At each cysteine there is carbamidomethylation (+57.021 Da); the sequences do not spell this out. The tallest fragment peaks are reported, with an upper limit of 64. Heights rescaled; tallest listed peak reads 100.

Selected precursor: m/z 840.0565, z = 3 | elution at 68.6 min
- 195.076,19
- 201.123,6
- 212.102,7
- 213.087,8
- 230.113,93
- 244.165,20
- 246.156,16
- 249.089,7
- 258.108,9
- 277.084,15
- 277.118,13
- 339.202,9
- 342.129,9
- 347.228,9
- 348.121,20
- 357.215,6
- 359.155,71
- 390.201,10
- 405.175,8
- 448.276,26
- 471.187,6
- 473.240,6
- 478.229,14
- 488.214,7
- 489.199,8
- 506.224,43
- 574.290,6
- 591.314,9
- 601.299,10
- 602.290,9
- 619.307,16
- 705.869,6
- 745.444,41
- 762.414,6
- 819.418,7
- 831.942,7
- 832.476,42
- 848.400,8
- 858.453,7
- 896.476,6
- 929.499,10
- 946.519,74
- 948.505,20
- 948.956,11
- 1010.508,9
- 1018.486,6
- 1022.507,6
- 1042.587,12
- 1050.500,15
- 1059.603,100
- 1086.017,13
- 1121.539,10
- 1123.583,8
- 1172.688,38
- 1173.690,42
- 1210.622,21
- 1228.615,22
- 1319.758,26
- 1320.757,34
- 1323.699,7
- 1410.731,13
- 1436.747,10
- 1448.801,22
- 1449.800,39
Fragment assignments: 1228.62 = y(11), 348.12 = b(3), 246.16 = y(2), 277.08 = b(2), 1050.50 = y(20)^2+, 1086.02 = y(21)^2+, 1121.54 = y(22)^2+, 213.09 = b(2)-64, 848.40 = y(16)^2+, 858.45 = y(8), 249.09 = a(2), 1018.49 = y(9)
Ranked matches:
1) M(ox)EAAGFTVSGADHPICPVMLGDAR | strong
Chemical formula: C106H168N30O35S3
Calculated mass: 2517.1451 Da
Precursor mass error: +1.0 ppm
Share of listed intensity explained: 12%
From protein: 2-amino-3-ketobutyrate coenzyme A ligase, mitochondrial (Gcat, O88986)

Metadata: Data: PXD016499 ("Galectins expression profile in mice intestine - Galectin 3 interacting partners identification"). organism=Mus musculus. The digestion used trypsin. How were the ions fragmented? By HCD.